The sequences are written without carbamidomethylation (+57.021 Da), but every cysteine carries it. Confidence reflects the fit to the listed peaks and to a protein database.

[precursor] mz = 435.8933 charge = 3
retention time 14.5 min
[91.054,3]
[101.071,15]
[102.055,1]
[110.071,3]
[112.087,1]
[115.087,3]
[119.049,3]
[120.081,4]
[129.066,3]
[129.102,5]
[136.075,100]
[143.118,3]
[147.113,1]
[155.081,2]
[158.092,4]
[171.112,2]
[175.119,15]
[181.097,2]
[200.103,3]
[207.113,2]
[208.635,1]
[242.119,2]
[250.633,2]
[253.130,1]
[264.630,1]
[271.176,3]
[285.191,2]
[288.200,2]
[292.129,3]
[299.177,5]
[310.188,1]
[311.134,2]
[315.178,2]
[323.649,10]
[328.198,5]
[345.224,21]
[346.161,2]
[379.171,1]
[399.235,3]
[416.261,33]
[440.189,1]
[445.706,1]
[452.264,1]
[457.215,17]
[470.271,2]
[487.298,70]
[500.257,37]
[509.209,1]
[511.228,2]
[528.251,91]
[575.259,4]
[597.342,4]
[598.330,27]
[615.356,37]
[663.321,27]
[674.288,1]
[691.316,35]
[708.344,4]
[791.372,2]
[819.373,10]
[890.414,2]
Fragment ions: 136.075 [immonium Y], 528.251 [b5], 487.298 [y5], 615.356 [y6], 500.257 [a5], 691.316 [b6], 416.261 [y4], 663.321 [a6], 598.330 [y6-NH3], 345.224 [y3], 457.215 [b4], 101.071 [immonium Q], 175.119 [y1], 819.373 [b7], 328.198 [y3-NH3], 158.092 [y1-NH3], 399.235 [y4-NH3], 143.118 [int. GI-CO], 200.103 [int. QA], 129.066 [int. AG], 292.129 [int. YQ], 271.176 [y2-NH3], 511.228 [b5-NH3], 890.414 [b8], 346.161 [b6(2+)], 470.271 [y5-NH3], 315.178 [a3], 288.200 [y2], 171.112 [int. GI], 208.635 [y4(2+)], 674.288 [b6-NH3], 264.630 [b5(2+)], 440.189 [b4-NH3], 445.706 [b8(2+)], 112.087 [immonium R-NH3]
Assignment: DRANAYQAAGIR, confident
Modifications: none; Elemental formula: C54H88N20O18; Theoretical neutral mass: 1304.6585 Da; Explained intensity: 89%; Measured neutral mass: 1304.658 Da; Order taken from the database: D1-N4

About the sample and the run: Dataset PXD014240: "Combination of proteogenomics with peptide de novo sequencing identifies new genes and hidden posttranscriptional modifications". organism=Sordaria macrospora. Recorded for this sample: strain: R19027 (wild type); genotype: wild type; genome: PRJNA391581; material: mycelium; time: 7 days; medium: BMM liquid medium; method: trypsin digestion, pH 8. Peptides were generated by digestion with trypsin.